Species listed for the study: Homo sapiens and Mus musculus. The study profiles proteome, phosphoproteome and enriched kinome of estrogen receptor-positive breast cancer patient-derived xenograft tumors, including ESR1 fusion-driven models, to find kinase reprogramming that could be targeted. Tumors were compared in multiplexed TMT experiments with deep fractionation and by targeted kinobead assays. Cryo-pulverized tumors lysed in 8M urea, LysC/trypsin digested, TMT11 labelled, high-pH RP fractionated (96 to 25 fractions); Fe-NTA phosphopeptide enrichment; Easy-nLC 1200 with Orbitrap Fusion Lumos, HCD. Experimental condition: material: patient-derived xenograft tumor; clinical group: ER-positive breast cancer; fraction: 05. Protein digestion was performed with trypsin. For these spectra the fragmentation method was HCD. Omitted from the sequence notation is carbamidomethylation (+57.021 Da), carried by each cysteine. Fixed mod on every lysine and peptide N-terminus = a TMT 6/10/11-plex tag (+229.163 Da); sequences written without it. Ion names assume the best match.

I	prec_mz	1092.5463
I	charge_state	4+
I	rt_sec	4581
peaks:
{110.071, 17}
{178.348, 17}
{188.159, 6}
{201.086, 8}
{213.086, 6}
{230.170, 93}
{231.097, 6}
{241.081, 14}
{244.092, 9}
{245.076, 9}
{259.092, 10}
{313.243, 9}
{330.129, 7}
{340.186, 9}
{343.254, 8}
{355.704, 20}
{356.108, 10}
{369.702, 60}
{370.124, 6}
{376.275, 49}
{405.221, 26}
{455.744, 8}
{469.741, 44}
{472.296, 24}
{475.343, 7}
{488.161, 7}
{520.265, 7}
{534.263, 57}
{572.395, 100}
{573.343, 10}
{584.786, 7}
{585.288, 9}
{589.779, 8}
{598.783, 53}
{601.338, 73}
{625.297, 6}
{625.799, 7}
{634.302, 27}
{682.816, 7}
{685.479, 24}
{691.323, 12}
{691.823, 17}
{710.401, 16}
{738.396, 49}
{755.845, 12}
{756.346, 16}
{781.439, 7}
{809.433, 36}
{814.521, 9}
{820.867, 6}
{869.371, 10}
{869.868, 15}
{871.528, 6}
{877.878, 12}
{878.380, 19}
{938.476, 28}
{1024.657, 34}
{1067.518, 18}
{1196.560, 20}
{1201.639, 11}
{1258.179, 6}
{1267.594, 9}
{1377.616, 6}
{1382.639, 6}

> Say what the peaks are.
376.275	y1+
475.343	y2+
572.395	y3+
685.479	y4+
814.521	y5+
1024.657	y7+
343.254	b1+
472.296	b2+
601.338	b3+
738.396	b4+
369.702	b4++
809.433	b5+
405.221	b5++
938.476	b6+
469.741	b6++
1067.518	b7+
534.263	b7++
1196.560	b8+
598.783	b8++
1267.594	b9+
634.302	b9++
691.323	b10++
755.845	b11++
877.878	b13++
589.779	b8-H2O++
625.297	b9-H2O++
682.816	b10-NH3++
869.371	b13-NH3++
573.343	a3+
710.401	a4+
781.439	a5+
201.086	int AE
213.086	int ET-H2O
231.097	int ET
241.081	int EE-H2O
244.092	int NE
245.076	int ED
259.092	int EE
330.129	int AEE
340.186	int PIE
488.161	int NEED
110.071	H immonium
230.170	tag ion
625.799	b9-H2O++ isotope
691.823	b10++ isotope
756.346	b11++ isotope
869.868	b13-NH3++ isotope
878.380	b13++ isotope

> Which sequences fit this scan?
LEEHAEEEANEEDVLGDETEEEETKPIELPVK
Reliability: almost certain

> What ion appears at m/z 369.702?
m/z 369.702, ion b4++, the first 4 residues (LEEH), charge 2+.

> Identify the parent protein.
SAP domain-containing ribonucleoprotein (SARNP, P82979, Homo sapiens), residues 42 to 73.

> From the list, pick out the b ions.
b1, b2, b3, b4, b5, b6, b7, b8, b9, b10, b11 and b13.